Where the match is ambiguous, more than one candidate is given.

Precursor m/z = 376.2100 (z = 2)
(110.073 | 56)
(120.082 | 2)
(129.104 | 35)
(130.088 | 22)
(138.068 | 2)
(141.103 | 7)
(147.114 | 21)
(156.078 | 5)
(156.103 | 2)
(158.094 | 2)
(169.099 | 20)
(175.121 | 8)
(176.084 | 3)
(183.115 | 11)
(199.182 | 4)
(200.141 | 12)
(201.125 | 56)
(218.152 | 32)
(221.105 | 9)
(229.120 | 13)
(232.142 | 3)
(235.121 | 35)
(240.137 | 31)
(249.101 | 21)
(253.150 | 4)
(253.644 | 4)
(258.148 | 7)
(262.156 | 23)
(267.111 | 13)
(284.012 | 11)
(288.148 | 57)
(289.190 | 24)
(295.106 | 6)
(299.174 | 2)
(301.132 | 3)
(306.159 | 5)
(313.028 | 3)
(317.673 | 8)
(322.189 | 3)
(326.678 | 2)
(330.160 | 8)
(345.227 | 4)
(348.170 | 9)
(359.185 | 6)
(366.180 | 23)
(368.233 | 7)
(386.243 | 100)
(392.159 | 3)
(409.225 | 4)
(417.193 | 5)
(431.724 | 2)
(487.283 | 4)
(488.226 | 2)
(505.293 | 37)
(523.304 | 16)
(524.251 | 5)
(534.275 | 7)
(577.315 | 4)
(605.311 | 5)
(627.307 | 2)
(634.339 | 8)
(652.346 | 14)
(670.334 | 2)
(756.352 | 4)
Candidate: VEHPAAK
Confidence in the match: confident, 99%
Calculated monoisotopic mass: 750.4024 Da | Explained intensity: 73% | Source protein: T-complex protein 1 subunit alpha (TCP1, P17987) | Residues: 67-73 | Organism: Homo sapiens
Assignments:
| m/z | ion |
|---|---|
| 386.243 | y4 |
| 201.125 | a2 |
| 110.073 | H immonium |
| 129.104 | y1-H2O |
| 235.121 | HP internal |
| 218.152 | y2 |
| 240.137 | PAA internal |
| 289.190 | y3 |
| 366.180 | b3 |
| 262.156 | y5^2+ |
| 130.088 | y1-NH3 |
| 249.101 | EH-H2O internal |
| 147.114 | y1 |
| 169.099 | PA internal |
| 523.304 | y5 |
| 652.346 | y6 |
| 267.111 | EH internal |
| 229.120 | b2 |
| 200.141 | y2-H2O |
| 348.170 | b3-H2O |
| 634.339 | y6-H2O |
| 317.673 | y6-H2O^2+ |
| 368.233 | y4-H2O |
| 534.275 | b5 |
| 141.103 | PA-CO internal |
| 605.311 | b6 |
| 306.159 | HPA internal |
| 577.315 | a6 |
| 253.644 | y5-NH3^2+ |
| 326.678 | y6^2+ |

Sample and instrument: The sample comes from Homo sapiens. Which fragmentation method? HCD.